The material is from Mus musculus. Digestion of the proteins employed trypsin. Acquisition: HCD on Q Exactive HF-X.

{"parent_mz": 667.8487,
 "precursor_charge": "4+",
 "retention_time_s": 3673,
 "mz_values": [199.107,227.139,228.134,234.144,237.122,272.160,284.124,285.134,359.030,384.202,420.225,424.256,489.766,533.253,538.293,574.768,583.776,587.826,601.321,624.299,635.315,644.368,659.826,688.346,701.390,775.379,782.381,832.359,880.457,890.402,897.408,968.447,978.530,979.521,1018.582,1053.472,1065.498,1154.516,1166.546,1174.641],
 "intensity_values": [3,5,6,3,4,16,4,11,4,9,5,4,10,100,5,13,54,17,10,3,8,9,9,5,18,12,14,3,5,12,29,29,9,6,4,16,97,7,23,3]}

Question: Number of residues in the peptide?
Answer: 23 residues.

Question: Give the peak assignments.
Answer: 601.321 (y5); 688.346 (y6); 775.379 (y7); 890.402 (y8); 1053.472 (y9); 1154.516 (y10); 285.134 (b2); 384.202 (b3); 978.530 (b8); 489.766 (b8++); 538.293 (b9++); 1174.641 (b10); 587.826 (b10++); 644.368 (b11++); 701.390 (b12++); 424.256 (int PVIN)

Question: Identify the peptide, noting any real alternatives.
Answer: {"FHVPRQNVPVINITYDSSPEEVK": "confident"}